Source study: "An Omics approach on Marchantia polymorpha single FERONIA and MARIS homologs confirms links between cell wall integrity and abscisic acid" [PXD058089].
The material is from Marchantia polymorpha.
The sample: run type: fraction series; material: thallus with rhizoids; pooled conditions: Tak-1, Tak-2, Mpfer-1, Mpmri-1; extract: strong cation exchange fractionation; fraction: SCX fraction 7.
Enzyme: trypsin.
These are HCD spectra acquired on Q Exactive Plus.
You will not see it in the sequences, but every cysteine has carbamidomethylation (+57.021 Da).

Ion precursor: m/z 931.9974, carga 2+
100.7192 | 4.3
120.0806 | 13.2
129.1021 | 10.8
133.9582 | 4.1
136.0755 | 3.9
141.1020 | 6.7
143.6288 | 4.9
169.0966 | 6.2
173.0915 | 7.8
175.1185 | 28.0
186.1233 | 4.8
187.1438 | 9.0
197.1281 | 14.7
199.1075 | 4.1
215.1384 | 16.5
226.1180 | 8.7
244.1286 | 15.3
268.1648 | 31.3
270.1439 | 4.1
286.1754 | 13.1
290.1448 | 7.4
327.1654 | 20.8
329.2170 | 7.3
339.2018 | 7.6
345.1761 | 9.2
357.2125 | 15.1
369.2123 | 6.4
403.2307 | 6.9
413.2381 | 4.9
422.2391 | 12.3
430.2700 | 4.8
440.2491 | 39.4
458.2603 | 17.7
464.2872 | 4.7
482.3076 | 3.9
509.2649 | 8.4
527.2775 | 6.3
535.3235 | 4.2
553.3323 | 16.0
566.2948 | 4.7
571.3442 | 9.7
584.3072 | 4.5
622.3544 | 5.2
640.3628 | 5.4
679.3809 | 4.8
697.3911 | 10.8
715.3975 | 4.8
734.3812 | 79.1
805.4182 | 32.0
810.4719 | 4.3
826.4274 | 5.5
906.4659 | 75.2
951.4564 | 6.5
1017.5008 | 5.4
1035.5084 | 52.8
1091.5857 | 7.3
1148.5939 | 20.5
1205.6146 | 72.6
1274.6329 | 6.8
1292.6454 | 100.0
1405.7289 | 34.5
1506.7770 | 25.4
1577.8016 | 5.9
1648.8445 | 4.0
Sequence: ITAATLSGLETAPSFLDR
Confidence: secure, 99%
Modifications: none; Chemical formula: C82H135N21O28; Explained intensity: 85%; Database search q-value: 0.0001; Source protein: Nicalin (AXG93_1748s1170, A0A176VKH5); Organism: Marchantia polymorpha
Fragment assignments:
ion	m/z
y12	1292.6454
y6	734.3812
y8	906.4659
y11	1205.6146
y9	1035.5084
b5-H2O	440.2491
y13	1405.7289
y7	805.4182
b3-H2O	268.1648
y1	175.1185
y14	1506.7770
y10	1148.5939
b5	458.2603
b2	215.1384
b6-H2O	553.3323
internal TAA	244.1286
b4	357.2125
b2-H2O	197.1281
imm. F	120.0806
b3	286.1754
b8-H2O	697.3911
b6	571.3442
internal TAAT	345.1761
a2	187.1438
internal TAA-H2O	226.1180
internal TA	173.0915
b4-H2O	339.2018
y2	290.1448
a4	329.2170
y3	403.2307
y12-H2O	1274.6329
internal AP-CO	141.1020
internal AP	169.0966
y15	1577.8016
b7-H2O	640.3628
y9-H2O	1017.5008
b8	715.3975
b9-H2O	810.4719
internal TAP	270.1439
y16	1648.8445